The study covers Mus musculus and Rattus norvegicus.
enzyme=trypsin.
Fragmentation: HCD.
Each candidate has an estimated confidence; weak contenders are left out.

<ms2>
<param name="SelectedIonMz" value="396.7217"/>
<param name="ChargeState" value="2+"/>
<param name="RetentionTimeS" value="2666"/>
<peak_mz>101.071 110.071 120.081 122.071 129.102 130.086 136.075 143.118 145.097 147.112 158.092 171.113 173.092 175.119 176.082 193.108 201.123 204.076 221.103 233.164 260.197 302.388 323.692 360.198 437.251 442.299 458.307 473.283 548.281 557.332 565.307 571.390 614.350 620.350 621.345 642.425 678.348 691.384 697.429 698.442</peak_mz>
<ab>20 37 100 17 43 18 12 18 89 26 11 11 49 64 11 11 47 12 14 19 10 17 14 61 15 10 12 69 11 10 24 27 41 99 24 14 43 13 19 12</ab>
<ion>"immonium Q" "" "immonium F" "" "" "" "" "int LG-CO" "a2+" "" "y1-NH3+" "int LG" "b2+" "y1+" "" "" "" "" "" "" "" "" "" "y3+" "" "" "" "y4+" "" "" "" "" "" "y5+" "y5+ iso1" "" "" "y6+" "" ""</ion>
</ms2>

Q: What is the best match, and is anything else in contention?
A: {"TAFLGQR": 0.99}

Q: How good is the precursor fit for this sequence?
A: The deviation from the calculated m/z of 396.7218 is -0.2 ppm.

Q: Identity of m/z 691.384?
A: m/z 691.384: y6+, the last 6 residues (AFLGQR), charge 1+.